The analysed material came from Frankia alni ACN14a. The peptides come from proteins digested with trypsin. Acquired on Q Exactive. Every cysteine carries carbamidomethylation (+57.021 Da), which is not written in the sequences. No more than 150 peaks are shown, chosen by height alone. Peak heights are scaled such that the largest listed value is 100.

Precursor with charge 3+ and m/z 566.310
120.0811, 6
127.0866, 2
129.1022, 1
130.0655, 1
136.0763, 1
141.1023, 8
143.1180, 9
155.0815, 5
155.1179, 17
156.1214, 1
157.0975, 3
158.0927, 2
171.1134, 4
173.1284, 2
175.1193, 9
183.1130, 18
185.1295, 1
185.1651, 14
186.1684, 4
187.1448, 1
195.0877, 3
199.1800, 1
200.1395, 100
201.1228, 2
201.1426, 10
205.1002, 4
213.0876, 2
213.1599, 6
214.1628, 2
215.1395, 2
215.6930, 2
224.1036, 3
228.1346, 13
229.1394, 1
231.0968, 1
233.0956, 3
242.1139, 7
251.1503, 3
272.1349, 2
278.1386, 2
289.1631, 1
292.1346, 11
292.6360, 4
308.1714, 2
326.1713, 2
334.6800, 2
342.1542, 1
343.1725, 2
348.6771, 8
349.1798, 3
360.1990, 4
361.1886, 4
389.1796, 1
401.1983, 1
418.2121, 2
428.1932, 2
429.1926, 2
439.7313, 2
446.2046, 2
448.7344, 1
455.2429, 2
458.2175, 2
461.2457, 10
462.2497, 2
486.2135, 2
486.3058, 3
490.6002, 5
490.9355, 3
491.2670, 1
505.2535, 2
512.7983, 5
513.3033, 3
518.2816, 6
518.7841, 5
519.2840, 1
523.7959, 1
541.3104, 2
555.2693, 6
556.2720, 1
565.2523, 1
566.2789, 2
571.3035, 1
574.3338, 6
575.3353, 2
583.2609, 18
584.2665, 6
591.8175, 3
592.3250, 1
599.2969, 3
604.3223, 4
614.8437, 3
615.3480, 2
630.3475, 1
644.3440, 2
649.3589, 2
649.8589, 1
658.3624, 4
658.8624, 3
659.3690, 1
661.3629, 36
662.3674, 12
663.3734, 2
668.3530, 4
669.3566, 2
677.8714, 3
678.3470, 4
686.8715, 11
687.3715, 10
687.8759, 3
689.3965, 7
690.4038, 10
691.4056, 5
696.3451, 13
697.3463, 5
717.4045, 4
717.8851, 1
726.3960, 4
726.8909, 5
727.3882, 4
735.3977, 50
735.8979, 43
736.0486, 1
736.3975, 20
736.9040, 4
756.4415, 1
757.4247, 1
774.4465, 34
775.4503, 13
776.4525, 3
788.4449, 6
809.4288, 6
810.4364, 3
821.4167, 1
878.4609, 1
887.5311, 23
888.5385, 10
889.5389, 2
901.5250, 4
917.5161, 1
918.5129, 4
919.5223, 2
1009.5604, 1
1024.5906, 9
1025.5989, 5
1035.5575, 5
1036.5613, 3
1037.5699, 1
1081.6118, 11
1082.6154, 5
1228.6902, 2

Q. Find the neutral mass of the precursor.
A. In daltons, 1695.908, from (m/z − 1.00728) × 3.

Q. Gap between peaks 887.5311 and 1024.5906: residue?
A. The difference is 137.0595, which corresponds to histidine (H), residue mass 137.0589.

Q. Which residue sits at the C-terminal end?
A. Arginine (R)

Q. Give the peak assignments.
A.
ion	m/z
Imm-F	120.0811
internal PG-CO	127.0866
internal PG	155.0815
y1-NH3	158.0927
internal IS-CO	173.1284
y1	175.1193
internal IS-H2O	183.1130
internal LT-CO	187.1448
internal GH	195.0877
a2	200.1395
internal IS	201.1228
a2 iso1	201.1426
internal LT	215.1395
internal PGS-H2O	224.1036
b2	228.1346
b2 iso1	229.1394
internal PGS	242.1139
internal HL	251.1503
y2-NH3	272.1349
y2	289.1631
internal GHL	308.1714
internal FGH	342.1542
y3-NH3	343.1725
y3	360.1990
internal PGSF	389.1796
internal PGSFG	446.2046
internal FGHL	455.2429
y4	461.2457
y4 iso1	462.2497
y14³⁺	490.6002
y14³⁺ iso1	490.9355
y14³⁺ iso2	491.2670
y9²⁺	512.7983
y9²⁺ iso1	513.3033
y10²⁺	541.3104
y5	574.3338
y5 iso1	575.3353
internal PGSFGH	583.2609
internal PGSFGH iso1	584.2665
y11²⁺	614.8437
y11²⁺ iso1	615.3480
y12-H2O²⁺	649.3589
y12-H2O²⁺ iso1	649.8589
y12²⁺	658.3624
y12²⁺ iso1	658.8624
y12²⁺ iso2	659.3690
y6	661.3629
y6 iso1	662.3674
y6 iso2	663.3734
y13-H2O²⁺	677.8714
y13²⁺	686.8715
y13²⁺ iso1	687.3715
y13²⁺ iso2	687.8759
y14-H2O²⁺	726.3960
y14-NH3²⁺	726.8909
y14-NH3²⁺ iso1	727.3882
y14²⁺	735.3977
y14²⁺ iso1	735.8979
y14²⁺ iso2	736.3975
y14²⁺ iso3	736.9040
y7-H2O	756.4415
y7-NH3	757.4247
y7	774.4465
y7 iso1	775.4503
y7 iso2	776.4525
y8	887.5311
y8 iso1	888.5385
y8 iso2	889.5389
y9	1024.5906
y9 iso1	1025.5989
y10	1081.6118
y10 iso1	1082.6154
y11	1228.6902

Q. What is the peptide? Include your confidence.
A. NIPGSFGHLISLTANR
Probability: 0.99
Other candidates: -